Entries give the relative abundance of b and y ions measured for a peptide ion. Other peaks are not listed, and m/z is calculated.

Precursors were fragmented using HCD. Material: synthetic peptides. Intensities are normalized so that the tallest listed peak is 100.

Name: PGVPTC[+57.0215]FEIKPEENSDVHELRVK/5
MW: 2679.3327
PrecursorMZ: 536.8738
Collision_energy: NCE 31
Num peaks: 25
147.113 19 y1
155.081 17 b2
254.150 39 b3
261.161 9 y6^3
351.203 11 b4
391.238 20 y6^2
402.282 3 y3
440.772 25 y7^2
452.250 16 b5
515.366 9 y4
517.930 10 y13^3
560.629 13 y14^3
598.323 24 y15^3
598.823 7 y10^2
612.281 19 b6
641.337 18 y16^3
644.409 12 y5
663.344 12 y11^2
678.337 15 b12^2
690.360 63 y17^3
743.704 17 y18^3
776.392 100 y13^2
777.386 29 y19^3
781.468 9 y6
840.439 15 y14^2

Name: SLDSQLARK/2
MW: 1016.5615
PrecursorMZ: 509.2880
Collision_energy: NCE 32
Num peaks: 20
147.113 5 y1
201.123 39 b2
303.214 6 y2
308.200 1 y5^2
316.150 19 b3
351.716 18 y6^2
374.251 15 y3
403.182 4 b4
409.230 31 y7^2
436.235 1 b8^2
465.772 14 y8^2
487.335 22 y4
531.241 2 b5
615.394 15 y5
644.325 1 b6
702.426 42 y6
715.362 1 b7
817.453 100 y7
871.463 4 b8
930.537 1 y8

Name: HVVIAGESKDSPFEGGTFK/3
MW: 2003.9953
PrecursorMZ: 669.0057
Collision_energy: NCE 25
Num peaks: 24
147.113 12 y1
237.135 73 b2
294.181 6 y2
336.203 13 b3
441.721 5 y8^2
449.287 7 b4
461.261 8 b9^2
509.272 8 y5
518.775 23 b10^2
520.324 9 b5
562.291 20 b11^2
606.798 9 y11^2
638.314 6 y6
650.314 30 y12^2
706.388 15 b7
743.346 18 y14^2
778.865 25 y15^2
793.420 13 b8
835.407 26 y16^2
882.436 27 y8
884.941 100 y17^2
934.475 21 y18^2
969.468 15 y9
1084.495 20 y10

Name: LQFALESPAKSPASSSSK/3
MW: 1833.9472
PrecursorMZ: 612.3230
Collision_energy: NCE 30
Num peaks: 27
147.113 4 y1
234.145 3 y2
242.150 46 b2
321.177 2 y3
389.218 6 b3
408.209 2 y4
439.733 1 y9^2
460.255 2 b4
475.251 1 y10^2
495.241 3 y5
523.777 8 y11^2
566.278 2 y6
567.293 17 y12^2
631.815 10 y13^2
663.331 11 y7
688.357 19 y14^2
702.382 1 b6
723.875 32 y15^2
750.363 10 y8
789.414 4 b7
797.410 100 y16^2
861.439 7 y17^2
878.458 3 y9
949.495 2 y10
1046.548 14 y11
1133.580 7 y12
1262.622 2 y13